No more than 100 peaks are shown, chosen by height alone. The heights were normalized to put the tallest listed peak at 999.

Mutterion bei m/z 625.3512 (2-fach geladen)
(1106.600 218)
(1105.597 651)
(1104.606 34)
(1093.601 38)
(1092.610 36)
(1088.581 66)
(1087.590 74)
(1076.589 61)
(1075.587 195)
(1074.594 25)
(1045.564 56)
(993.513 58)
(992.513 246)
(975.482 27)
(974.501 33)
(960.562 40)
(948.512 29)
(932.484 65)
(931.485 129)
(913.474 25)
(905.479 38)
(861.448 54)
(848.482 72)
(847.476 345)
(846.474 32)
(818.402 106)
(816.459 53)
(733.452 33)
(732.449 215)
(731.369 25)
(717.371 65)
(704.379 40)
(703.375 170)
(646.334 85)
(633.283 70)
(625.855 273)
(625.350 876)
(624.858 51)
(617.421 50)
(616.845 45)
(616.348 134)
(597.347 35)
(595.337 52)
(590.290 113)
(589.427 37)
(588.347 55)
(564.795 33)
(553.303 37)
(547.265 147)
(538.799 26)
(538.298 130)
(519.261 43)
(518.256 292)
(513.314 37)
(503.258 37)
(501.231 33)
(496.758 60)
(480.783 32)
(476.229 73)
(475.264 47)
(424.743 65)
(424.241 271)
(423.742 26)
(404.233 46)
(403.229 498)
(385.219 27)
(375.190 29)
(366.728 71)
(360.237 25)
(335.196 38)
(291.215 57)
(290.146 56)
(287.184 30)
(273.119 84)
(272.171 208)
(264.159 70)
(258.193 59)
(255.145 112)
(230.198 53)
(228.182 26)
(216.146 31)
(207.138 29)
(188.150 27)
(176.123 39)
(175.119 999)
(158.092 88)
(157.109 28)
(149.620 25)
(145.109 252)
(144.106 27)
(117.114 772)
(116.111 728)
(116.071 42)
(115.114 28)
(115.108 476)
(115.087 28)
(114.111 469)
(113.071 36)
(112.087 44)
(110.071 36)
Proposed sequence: [iTRAQ4plex]-LSK[iTRAQ4plex]DDIDR
Certainty: 99%
Molecular formula: C47[13C]6H92N14[15N]2O18
Monoisotopic mass: 1248.6918 Da
Precursor error: -3.1 ppm
Matched intensity: 72%
Bonds covered: 7 of 7
Order not shown by the fragments: none
Assignments: 112.087 immonium R-NH3, 114.111 reporter ion, 115.108 reporter ion, 115.114 reporter ion, 116.111 reporter ion, 117.114 reporter ion, 145.109 whole tag, 157.109 y1-H2O, 158.092 y1-NH3, 175.119 y1, 176.123 y1 isotope, 230.198 a1, 258.193 b1, 273.119 y2-NH3, 290.146 y2, 360.237 SK[iTRAQ4plex] internal, 366.728 b4++, 385.219 y3-H2O, 403.229 y3, 404.233 y3 isotope, 424.241 b5++, 424.743 b5++ isotope, 475.264 SK[iTRAQ4plex]D internal, 480.783 b6++, 496.758 y7++, 501.231 y4-NH3, 503.258 K[iTRAQ4plex]DD internal, 518.256 y4, 519.261 y4 isotope, 538.298 b7++, 538.799 b7++ isotope, 589.427 a3, 590.290 SK[iTRAQ4plex]DD internal, 616.348 precursor-H2O++, 616.845 precursor-H2O++ isotope, 617.421 b3, 625.350 precursor++, 625.855 precursor++ isotope, 633.283 y5, 732.449 b4, 733.452 b4 isotope, 847.476 b5, 848.482 b5 isotope, 905.479 y6, 960.562 b6, 974.501 y7-H2O, 975.482 y7-NH3, 992.513 y7, 993.513 y7 isotope, 1075.587 b7, 1076.589 b7 isotope

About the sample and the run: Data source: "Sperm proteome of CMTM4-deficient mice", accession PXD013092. The sample material stems from Mus musculus. Experimental condition: material: sperm; itraq mix: Cmtm4 knockout and wild type. Digestion was done with trypsin. MS/MS acquired on Q Exactive.